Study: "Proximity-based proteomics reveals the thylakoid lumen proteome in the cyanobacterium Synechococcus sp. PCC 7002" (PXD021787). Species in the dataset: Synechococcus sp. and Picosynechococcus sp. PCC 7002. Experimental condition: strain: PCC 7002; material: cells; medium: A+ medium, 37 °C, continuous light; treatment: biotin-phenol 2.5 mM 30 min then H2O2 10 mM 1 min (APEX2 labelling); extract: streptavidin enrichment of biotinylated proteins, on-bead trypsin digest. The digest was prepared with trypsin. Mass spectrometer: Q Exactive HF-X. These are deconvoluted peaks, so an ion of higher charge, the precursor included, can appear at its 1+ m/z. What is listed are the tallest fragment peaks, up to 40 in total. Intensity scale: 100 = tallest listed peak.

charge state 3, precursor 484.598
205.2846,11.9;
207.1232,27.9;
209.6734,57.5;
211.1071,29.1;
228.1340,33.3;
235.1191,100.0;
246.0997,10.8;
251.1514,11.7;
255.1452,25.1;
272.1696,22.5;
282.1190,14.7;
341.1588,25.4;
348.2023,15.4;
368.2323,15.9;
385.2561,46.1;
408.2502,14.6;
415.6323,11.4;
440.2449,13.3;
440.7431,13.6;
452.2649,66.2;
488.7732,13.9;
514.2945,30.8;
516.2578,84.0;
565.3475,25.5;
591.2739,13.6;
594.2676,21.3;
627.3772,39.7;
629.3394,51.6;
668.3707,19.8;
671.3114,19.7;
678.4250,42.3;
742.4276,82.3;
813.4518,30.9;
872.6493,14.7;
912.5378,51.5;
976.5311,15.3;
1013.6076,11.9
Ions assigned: 211.1071 = b2-NH3+ | 228.1340 = b2+ | 255.1452 = y2-NH3+ | 272.1696 = y2+ | 348.2023 = internal PHL | 440.2449 = y7++ | 440.7431 = y7++ M+1 | 488.7732 = y8++ | 516.2578 = y4+ | 565.3475 = y5-CH4SO+ | 629.3394 = y5+ | 678.4250 = y6-CH4SO+ | 742.4276 = y6+ | 912.5378 = y8-CH4SO+ | 976.5311 = y8+
Candidates:
  VQFTPHLIPM[+15.9949]PR: high, 99%
Mods: oxidation on M10
Formula: C67H106N18O16S
Matched intensity: 46%
Observed mass: 1450.772 Da